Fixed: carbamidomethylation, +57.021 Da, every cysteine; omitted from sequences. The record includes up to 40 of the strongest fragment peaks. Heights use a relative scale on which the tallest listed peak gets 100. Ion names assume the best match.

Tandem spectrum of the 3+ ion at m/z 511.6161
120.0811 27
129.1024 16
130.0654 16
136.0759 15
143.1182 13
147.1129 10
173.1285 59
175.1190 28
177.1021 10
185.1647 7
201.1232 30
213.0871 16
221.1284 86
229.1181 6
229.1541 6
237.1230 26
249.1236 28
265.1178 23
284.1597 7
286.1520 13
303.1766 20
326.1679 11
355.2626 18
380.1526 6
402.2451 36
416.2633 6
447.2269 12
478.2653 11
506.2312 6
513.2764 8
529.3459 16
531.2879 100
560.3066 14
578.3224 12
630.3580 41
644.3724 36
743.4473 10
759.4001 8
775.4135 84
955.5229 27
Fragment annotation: 175.1190 -> y1, 303.1766 -> y2, 402.2451 -> y3, 531.2879 -> y4, 630.3580 -> y5, 743.4473 -> y6, 955.5229 -> y8, 478.2653 -> y8^2, 201.1232 -> b2, 578.3224 -> b5, 286.1520 -> y2-NH3, 513.2764 -> y4-H2O, 284.1597 -> b3-H2O, 447.2269 -> b4-H2O, 560.3066 -> b5-H2O, 173.1285 -> a2, 213.0871 -> internal PD, 229.1181 -> internal DL, 237.1230 -> internal TY-CO, 265.1178 -> internal TY, 136.0759 -> Y immonium
Ranking:
1. TVTYLPDLVEVQR: 99%
Chemical formula: C69H113N17O22; Monoisotopic mass: 1531.8246 Da; Precursor mass error: +1.2 ppm; Matched intensity: 56%; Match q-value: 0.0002; Measured neutral mass: 1531.826 Da

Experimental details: Proteolysis: trypsin. MS/MS on Q Exactive, fragmentation by HCD.